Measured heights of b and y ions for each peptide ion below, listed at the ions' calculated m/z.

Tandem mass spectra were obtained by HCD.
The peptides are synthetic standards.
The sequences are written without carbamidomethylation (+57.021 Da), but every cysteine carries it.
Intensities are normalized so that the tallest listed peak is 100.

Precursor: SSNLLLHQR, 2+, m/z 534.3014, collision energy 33
175.071 9 b2
175.119 19 y1
277.164 3 y4 2+
289.114 28 b3
303.178 20 y2
333.706 5 y5 2+
390.248 7 y6 2+
402.198 25 b4
440.236 60 y3
447.269 13 y7 2+
490.785 10 y8 2+
515.282 7 b5
553.320 96 y4
628.366 2 b6
666.405 100 y5
765.425 2 b7
779.489 28 y6
893.532 21 y7
980.564 1 y8

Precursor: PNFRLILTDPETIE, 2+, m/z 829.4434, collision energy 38
148.060 9 y1
212.103 6 b2
261.145 10 y2
359.171 1 b3
362.192 1 y3
427.766 3 b7 2+
478.290 2 b8 2+
515.273 7 b4
535.803 20 b9 2+
584.330 3 b10 2+
588.288 3 y5
628.357 5 b5
648.851 3 b11 2+
741.441 12 b6
854.525 10 b7
955.572 7 b8
1070.599 100 b9
1296.695 9 b11
1397.742 2 b12

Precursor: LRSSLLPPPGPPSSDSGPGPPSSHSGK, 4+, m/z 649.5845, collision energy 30
147.113 1 y1
204.134 1 y2
291.166 4 y3
335.716 2 b6 2+
384.242 16 b7 2+
398.701 11 y8 2+
427.212 1 y9 2+
428.225 2 y4
432.769 5 b8 2+
444.257 1 b4
475.738 13 y10 2+
504.249 3 y11 2+
515.257 2 y5
526.578 3 y17 3+
547.765 3 y12 2+
557.341 17 b5
558.332 5 b11 2+
577.936 2 y19 3+
602.289 1 y6
610.287 5 y20 3+
642.638 21 y21 3+
670.425 100 b6
692.310 1 y15 2+
699.342 9 y7
740.837 5 y16 2+
767.477 3 b7
789.363 19 y17 2+
796.395 13 y8
817.874 8 y18 2+
853.416 6 y9
866.400 39 y19 2+
914.927 30 y20 2+
950.469 6 y10
963.453 4 y21 2+
1007.490 2 y11
1018.604 5 b10
1094.522 3 y12
1480.666 1 y16

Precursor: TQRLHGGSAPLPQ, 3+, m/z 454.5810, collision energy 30
147.076 45 y1
244.129 100 y2
318.682 3 b5 2+
347.193 2 b6 2+
375.704 6 b7 2+
386.215 2 b3
419.220 19 b8 2+
454.738 79 b9 2+
503.265 27 b10 2+
559.807 16 b11 2+
636.358 4 b5
693.379 2 b6
750.401 3 b7
837.433 1 b8
908.470 23 b9

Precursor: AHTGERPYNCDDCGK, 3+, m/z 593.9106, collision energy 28
147.113 4 y1
204.134 4 y2
209.103 49 b2
310.151 6 b3
364.165 13 y3
479.192 6 y4
642.758 3 y10 2+
651.270 1 b11 2+
707.280 2 y11 2+
708.784 5 b12 2+
735.790 27 y12 2+
786.314 100 y13 2+
817.310 2 b14 2+
1128.408 2 y9

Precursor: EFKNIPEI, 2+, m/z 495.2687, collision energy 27
132.102 77 y1
261.145 10 y2
277.118 96 b2
358.197 100 y3
405.213 6 b3
519.256 10 b4
632.340 48 b5
713.419 13 y6
858.436 21 b7